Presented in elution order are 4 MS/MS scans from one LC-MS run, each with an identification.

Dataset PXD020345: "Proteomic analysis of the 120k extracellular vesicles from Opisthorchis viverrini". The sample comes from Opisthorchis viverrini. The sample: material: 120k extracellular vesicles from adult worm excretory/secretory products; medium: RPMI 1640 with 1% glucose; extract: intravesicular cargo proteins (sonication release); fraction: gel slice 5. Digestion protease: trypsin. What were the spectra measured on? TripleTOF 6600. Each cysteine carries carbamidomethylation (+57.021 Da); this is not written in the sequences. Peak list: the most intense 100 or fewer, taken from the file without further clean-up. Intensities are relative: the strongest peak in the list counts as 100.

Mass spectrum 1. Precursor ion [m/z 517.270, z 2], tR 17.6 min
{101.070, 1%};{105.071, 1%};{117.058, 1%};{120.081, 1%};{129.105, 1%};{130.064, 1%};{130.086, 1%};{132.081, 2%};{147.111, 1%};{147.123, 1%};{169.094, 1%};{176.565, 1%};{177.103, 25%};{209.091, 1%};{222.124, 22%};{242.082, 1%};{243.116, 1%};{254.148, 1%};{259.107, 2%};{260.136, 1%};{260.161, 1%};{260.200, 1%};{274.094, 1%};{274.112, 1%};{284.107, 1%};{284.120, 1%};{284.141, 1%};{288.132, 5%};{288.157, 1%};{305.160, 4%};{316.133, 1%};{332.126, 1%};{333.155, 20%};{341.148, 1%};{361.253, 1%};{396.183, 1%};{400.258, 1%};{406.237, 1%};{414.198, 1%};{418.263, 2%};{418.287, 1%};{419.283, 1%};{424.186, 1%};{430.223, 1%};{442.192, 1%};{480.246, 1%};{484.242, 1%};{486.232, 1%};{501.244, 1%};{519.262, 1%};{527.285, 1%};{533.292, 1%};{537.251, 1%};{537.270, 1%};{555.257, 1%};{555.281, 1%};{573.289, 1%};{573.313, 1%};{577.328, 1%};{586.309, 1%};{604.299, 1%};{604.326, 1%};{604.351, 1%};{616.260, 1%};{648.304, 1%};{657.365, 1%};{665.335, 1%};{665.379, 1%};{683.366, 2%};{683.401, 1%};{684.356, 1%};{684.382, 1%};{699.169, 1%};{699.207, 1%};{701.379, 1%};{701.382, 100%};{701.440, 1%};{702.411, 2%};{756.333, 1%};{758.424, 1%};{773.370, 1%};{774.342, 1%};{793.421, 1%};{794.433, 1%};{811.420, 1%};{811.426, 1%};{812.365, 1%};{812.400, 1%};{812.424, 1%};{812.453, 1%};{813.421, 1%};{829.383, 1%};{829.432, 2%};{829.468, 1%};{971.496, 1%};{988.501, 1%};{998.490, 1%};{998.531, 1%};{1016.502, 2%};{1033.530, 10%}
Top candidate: FGQLASPASR
Confidence: probable, 85%
Fragment matches: 430.22 -> y4, 701.38 -> y7 +LAS, 829.43 -> y8 +Q, 333.16 -> b3 +FGQ, 604.33 -> b6 +LAS, 701.38 -> b7 +P, 811.43 -> y8-18, 812.42 -> y8-17, 406.24 -> y8-18^2, 316.13 -> b3-17, 586.31 -> b6-18, 683.37 -> b7-18, 684.36 -> b7-17, 177.10 -> a2, 305.16 -> a3, 1033.53 -> parent, 169.09 -> int. PA, 101.07 -> imm(Q), 120.08 -> imm(F), 813.42 -> y8-17 isotope

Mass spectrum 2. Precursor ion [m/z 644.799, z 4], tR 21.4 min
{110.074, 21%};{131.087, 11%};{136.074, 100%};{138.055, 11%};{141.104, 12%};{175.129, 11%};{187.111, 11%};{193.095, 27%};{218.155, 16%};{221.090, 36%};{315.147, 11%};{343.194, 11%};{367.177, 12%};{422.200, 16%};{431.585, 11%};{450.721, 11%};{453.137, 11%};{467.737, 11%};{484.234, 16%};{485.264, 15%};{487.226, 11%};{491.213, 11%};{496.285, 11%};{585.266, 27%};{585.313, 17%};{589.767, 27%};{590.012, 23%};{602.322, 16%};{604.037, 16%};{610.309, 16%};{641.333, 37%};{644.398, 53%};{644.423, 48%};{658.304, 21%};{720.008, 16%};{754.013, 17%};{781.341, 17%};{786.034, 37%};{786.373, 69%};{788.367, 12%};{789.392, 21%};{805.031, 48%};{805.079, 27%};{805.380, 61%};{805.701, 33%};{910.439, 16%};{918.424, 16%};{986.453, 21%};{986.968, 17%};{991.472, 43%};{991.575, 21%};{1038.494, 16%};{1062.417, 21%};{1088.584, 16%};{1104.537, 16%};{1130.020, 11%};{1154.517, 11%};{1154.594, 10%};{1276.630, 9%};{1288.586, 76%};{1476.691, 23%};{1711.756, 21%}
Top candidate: YGPTWHCVVGQHYGSYVTHEAK
Confidence: secure, 99%
Fragment matches: 218.16 -> y2 +AK, 484.23 -> y4 +HE, 585.31 -> y5 +T, 467.74 -> y8^2 +SYV, 991.47 -> y9 +G, 1154.52 -> y10 +Y, 1476.69 -> y13 +GQH, 788.37 -> y14^2 +V, 986.45 -> y17^2 +HCV, 720.01 -> y18^3 +W, 1130.02 -> y19^2 +T, 786.03 -> y20^3 +P, 589.77 -> y20^4, 805.03 -> y21^3 +G, 604.04 -> y21^4, 221.09 -> b2 +YG, 487.23 -> y9-18^2, 1711.76 -> b15-18, 1038.49 -> b18-17^2, 193.10 -> a2, 1288.59 -> parent^2, 781.34 -> int. PTWHCV, 110.07 -> imm(H), 136.07 -> imm(Y), 590.01 -> y20^4 isotope, 786.37 -> y20^3 isotope, 986.97 -> y17^2 isotope

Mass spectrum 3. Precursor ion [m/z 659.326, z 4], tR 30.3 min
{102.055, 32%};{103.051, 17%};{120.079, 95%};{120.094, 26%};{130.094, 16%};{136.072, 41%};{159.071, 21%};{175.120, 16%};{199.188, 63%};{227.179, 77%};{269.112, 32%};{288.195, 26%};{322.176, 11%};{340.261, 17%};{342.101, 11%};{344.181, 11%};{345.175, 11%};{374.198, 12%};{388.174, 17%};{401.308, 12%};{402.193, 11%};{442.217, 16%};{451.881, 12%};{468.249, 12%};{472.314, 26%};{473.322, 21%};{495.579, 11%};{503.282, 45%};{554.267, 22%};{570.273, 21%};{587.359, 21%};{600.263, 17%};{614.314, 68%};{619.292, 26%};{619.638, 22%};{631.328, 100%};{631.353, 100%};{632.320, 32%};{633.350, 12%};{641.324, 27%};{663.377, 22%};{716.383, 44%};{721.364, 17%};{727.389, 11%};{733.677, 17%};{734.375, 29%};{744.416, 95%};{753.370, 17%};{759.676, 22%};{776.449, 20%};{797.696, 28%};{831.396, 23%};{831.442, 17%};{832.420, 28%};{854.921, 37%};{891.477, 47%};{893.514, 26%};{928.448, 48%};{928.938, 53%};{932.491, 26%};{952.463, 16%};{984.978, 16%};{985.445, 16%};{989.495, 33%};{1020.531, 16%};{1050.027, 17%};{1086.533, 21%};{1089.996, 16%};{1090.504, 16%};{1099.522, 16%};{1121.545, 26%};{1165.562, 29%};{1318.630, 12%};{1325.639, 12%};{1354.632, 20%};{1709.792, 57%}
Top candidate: LLLVCQLHEAM(+15.99)YGTGTDEDALIR
Confidence: secure, 98%
Fragment matches: 175.12 -> y1 +R, 288.20 -> y2 +I, 472.31 -> y4 +AL, 587.36 -> y5 +D, 716.38 -> y6 +E, 831.44 -> y7 +D, 932.49 -> y8 +T, 989.50 -> y9 +G, 227.18 -> b2 +LL, 340.26 -> b3 +L, 727.39 -> b6 +VCQ, 1090.00 -> y19-17^2, 1165.56 -> b21-17^2, 199.19 -> a2, 102.06 -> imm(E), 1090.50 -> y19-17^2 isotope

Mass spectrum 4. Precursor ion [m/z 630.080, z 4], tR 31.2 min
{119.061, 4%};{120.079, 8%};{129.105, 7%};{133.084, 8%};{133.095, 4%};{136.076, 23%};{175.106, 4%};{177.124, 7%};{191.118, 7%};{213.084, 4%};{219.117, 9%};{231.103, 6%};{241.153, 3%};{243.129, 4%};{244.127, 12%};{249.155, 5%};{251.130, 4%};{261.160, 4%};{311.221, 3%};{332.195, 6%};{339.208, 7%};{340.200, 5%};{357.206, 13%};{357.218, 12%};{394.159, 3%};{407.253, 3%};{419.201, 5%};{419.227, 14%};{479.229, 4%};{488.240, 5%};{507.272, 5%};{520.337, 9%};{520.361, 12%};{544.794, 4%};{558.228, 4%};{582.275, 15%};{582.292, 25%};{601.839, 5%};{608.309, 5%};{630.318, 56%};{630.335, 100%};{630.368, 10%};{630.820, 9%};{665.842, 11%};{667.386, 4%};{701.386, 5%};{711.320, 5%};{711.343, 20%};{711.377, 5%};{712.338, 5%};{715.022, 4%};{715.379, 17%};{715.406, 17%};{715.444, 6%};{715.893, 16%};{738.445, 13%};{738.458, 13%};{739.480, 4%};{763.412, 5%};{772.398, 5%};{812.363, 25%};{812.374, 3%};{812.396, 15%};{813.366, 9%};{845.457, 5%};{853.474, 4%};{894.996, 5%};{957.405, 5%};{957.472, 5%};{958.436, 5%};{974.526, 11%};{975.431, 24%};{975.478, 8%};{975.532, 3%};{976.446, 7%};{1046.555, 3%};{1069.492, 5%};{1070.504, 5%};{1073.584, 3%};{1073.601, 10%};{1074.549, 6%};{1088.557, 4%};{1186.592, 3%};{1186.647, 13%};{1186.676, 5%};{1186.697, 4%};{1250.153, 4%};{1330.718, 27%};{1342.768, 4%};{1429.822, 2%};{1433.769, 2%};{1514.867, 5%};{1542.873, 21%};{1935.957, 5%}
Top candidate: DKIPGLVNHNLEVLYTEYSANK
Confidence: secure, 99%
Fragment matches: 261.16 -> y2 +NK, 332.20 -> y3 +A, 419.23 -> y4 +S, 582.29 -> y5 +Y, 711.32 -> y6 +E, 812.37 -> y7 +T, 975.43 -> y8 +Y, 488.24 -> y8^2, 715.38 -> y12^2, 772.40 -> y13^2 +N, 244.13 -> b2 +DK, 357.22 -> b3 +I, 974.53 -> b9, 1088.56 -> b10 +N, 544.79 -> b10^2, 1330.72 -> b12 +LE, 665.84 -> b12^2, 1429.82 -> b13 +V, 715.41 -> b13^2, 1542.87 -> b14 +L, 853.47 -> b15^2 +Y, 1935.96 -> b17 +TE, 129.11 -> y1-18, 957.41 -> y8-18, 958.44 -> y8-17, 479.23 -> y8-18^2, 1070.50 -> y9-18, 339.21 -> b3-18, 340.20 -> b3-17, 219.12 -> b4-17^2, 763.41 -> b14-17^2, 895.00 -> b16-18^2, 1514.87 -> a14, 213.08 -> int. TE-18, 231.10 -> int. TE, 394.16 -> int. YTE, 136.08 -> imm(Y), 715.89 -> y12^2 isotope, 975.53 -> b9 isotope, 976.45 -> y8 isotope